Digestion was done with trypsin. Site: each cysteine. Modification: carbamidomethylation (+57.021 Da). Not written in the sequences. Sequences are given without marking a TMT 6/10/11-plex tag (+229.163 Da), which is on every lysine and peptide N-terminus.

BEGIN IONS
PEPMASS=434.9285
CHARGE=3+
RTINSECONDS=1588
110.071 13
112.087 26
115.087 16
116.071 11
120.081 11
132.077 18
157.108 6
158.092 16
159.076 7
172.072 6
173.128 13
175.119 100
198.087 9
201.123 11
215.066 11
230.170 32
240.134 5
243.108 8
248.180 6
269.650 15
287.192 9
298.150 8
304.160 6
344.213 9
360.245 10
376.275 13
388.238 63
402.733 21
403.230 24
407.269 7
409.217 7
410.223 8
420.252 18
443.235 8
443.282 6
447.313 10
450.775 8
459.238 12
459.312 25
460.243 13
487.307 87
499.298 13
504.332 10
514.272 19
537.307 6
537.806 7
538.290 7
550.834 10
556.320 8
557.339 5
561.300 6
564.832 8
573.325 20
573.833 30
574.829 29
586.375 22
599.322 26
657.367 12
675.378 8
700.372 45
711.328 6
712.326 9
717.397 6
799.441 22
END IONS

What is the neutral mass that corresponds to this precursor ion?
1301.764 Da, which is the difference m/z − 1.00728 multiplied by 3.

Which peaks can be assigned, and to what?
175.119: y1+
304.160: y2+
403.230: y3+
717.397: y6+
287.192: b1+
388.238: b2+
487.307: b3+
586.375: b4+
450.775: b7++
564.832: b9++
157.108: y1-H2O+
158.092: y1-NH3+
599.322: y5-NH3+
700.372: y6-NH3+
799.441: y7-NH3+
556.320: b9-NH3++
360.245: a2+
459.312: a3+
159.076: internal TG
173.128: internal TV-CO
201.123: internal TV
112.087: R-NH3 immonium
230.170: tag ion

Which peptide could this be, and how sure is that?
GTVVTGRVER, 99%

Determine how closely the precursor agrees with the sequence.
theoretical_mz=434.9279; error=+1.4 ppm.